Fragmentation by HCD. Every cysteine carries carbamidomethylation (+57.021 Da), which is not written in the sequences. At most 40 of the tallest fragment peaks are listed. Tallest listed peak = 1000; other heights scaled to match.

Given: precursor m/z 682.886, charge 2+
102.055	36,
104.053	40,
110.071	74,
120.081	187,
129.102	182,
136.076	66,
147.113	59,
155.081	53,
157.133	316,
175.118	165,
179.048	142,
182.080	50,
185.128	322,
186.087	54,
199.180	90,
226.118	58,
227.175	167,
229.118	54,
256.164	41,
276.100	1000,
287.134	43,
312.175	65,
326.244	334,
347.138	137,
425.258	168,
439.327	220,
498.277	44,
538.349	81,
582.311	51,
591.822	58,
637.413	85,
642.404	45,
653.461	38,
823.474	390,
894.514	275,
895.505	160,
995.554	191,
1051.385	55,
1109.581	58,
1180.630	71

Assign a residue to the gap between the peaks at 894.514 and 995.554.
For a gap of 101.040, the match is threonine (T), with residue mass 101.048.

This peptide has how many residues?
It contains 13 residues.

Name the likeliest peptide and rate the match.
ALANTAGEVLLHR
Conf.: high
Other possibilities: nothing close

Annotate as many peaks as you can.
102.055 [imm. E], 110.071 [imm. H], 157.133 [a2], 175.118 [y1], 185.128 [b2], 186.087 [int(AN)], 199.180 [int(LL-CO)], 227.175 [int(LL)], 229.118 [int(EV)], 256.164 [b3], 287.134 [int(ANT)], 312.175 [y2], 326.244 [int(VLL)], 425.258 [y3], 498.277 [y9(2+)], 538.349 [y4], 582.311 [y11-NH3(2+)], 637.413 [y5], 823.474 [y7], 894.514 [y8], 995.554 [y9], 1109.581 [y10], 1180.630 [y11]

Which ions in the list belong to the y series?
y1, y2, y3, y4, y5, y7, y8, y9, y10 and y11.